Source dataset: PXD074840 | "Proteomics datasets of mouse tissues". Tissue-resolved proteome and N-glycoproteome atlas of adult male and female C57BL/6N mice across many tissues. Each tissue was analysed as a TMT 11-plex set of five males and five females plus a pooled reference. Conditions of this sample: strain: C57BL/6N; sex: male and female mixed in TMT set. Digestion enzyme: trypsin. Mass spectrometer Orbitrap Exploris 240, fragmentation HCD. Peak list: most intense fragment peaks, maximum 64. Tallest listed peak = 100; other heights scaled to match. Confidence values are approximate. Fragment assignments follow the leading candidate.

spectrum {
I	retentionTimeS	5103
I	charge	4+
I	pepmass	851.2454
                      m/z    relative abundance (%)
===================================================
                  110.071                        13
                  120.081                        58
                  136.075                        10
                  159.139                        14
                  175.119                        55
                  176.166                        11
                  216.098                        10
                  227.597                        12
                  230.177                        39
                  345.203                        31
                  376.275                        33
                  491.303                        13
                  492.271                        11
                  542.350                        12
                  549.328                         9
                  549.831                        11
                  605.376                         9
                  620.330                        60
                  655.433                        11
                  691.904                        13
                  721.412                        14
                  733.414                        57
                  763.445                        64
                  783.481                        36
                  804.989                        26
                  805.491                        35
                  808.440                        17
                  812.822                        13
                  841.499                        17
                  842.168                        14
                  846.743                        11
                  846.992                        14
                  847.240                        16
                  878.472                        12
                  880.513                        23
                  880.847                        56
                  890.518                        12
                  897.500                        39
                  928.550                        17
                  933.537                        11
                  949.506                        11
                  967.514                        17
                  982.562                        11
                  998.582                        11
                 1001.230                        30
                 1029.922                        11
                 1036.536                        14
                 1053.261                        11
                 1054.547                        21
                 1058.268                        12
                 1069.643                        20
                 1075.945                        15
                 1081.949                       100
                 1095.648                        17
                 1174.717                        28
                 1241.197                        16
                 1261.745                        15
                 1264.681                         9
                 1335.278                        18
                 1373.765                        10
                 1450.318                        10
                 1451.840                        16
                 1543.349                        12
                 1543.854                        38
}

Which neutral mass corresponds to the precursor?
First m/z − 1.00728, then × 4: 3400.952 Da.

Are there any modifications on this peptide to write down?
The answer is yes: a TMT 6/10/11-plex tag on the N-terminus, a TMT 6/10/11-plex tag on K11 and a TMT 6/10/11-plex tag on K16.

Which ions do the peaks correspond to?
y1 at 175.12, y5 at 605.38, y7 at 763.45, y8 at 878.47, y10++ at 691.90, y12++ at 804.99, y15++ at 1069.64, y17++ at 1174.72, y17+++ at 783.48, y19++ at 1261.75, y19+++ at 841.50, y20++ at 1335.28, y20+++ at 890.52, b1 at 345.20, b2 at 492.27, b3 at 620.33, b4 at 733.41, b6 at 967.51, b7 at 1054.55, b9 at 1264.68, b12++ at 897.50, b16+++ at 842.17, b17+++ at 880.51, b21+++ at 1001.23, b6-H2O at 949.51, b7-H2O at 1036.54, prec-H2O++++ at 846.74, prec-NH3++++ at 846.99, imm(F) at 120.08, y12++ iso1 at 805.49, prec-NH3++++ iso1 at 847.24, b17+++ iso1 at 880.85

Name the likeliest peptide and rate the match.
  (+229.16)-DFQLFSSPLGK(+229.16)DLLFK(+229.16)DSAFGLLR	99%

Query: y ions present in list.
y1, y5, y7, y8, y10, y12, y15, y17, y19 and y20.